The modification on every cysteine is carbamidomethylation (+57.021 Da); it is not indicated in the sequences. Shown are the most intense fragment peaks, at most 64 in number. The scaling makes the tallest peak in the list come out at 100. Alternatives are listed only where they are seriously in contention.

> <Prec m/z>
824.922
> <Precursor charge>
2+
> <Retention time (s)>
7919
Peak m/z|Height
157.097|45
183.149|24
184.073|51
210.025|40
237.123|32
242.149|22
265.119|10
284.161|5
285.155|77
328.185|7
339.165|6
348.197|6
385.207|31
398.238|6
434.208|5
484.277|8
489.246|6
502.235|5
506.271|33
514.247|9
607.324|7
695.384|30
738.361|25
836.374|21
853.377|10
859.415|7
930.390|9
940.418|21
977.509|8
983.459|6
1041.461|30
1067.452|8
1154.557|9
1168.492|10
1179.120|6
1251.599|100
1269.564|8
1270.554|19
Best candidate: (carb)-IQLPITSDMTPSFR [90%]
Chemical formula: C72H117N19O23S
Calculated monoisotopic mass: 1647.8290 Da
Cleavages seen: 10 of 13
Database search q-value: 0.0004
Protein: Complement C4 (LOC106573398, A0ABM3EVL7)
Stretches of unproven order: P11-R14
Identified fragments:
157.097  b1
242.149  internal QL
285.155  b2
398.238  b3
489.246  y4-NH3
506.271  y4
514.247  internal PITSD
607.324  y5
738.361  y6
836.374  y7-NH3
853.377  y7
940.418  y8
1041.461  y9
1154.557  y10
1251.599  y11

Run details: Source organism: Salmo salar. Sample details: material: blood plasma. Cleavage enzyme: trypsin. Acquisition was done on Q Exactive.